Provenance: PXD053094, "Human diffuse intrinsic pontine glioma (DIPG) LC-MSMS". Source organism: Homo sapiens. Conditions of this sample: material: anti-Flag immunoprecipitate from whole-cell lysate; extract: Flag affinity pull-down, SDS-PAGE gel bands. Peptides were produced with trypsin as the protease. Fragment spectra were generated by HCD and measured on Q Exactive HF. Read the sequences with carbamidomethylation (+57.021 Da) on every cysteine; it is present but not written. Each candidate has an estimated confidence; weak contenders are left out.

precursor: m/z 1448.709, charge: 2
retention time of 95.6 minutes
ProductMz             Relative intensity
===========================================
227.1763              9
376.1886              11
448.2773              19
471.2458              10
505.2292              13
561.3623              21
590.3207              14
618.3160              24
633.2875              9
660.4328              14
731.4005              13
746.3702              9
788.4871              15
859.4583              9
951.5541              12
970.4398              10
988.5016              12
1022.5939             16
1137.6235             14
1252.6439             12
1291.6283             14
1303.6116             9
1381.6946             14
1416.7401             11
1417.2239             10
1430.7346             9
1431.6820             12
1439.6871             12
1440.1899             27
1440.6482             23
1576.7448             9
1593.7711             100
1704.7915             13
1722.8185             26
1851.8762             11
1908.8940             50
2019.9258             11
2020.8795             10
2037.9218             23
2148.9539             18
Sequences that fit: {"LLEDFLQEGEEPDEDDAYQVLSTLK": "90%"}
Mods: none | Chemical formula: C127H194N28O49 | Matched intensity: 83% | Bond coverage: 17 of 24 | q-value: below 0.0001 | Protein: Cohesin subunit SA-2 (STAG2, Q8N3U4) | Position in protein: 668-692 | Neutral mass: 2895.403 Da
Fragment assignments: 227.1763 -> b2, 376.1886 -> internal DFL, 448.2773 -> y4, 471.2458 -> b4, 505.2292 -> internal LEDF, 561.3623 -> y5, 590.3207 -> a5, 618.3160 -> b5, 660.4328 -> y6, 731.4005 -> b6, 788.4871 -> y7, 859.4583 -> b7, 951.5541 -> y8, 988.5016 -> b8, 1022.5939 -> y9, 1137.6235 -> y10, 1252.6439 -> y11, 1303.6116 -> b11, 1381.6946 -> y12, 1439.6871 -> p-H2O(2+), 1440.1899 -> p-NH3(2+), 1576.7448 -> y14-NH3, 1593.7711 -> y14, 1704.7915 -> y15-H2O, 1722.8185 -> y15, 1908.8940 -> y17, 2019.9258 -> y18-H2O, 2020.8795 -> y18-NH3, 2037.9218 -> y18, 2148.9539 -> y19-NH3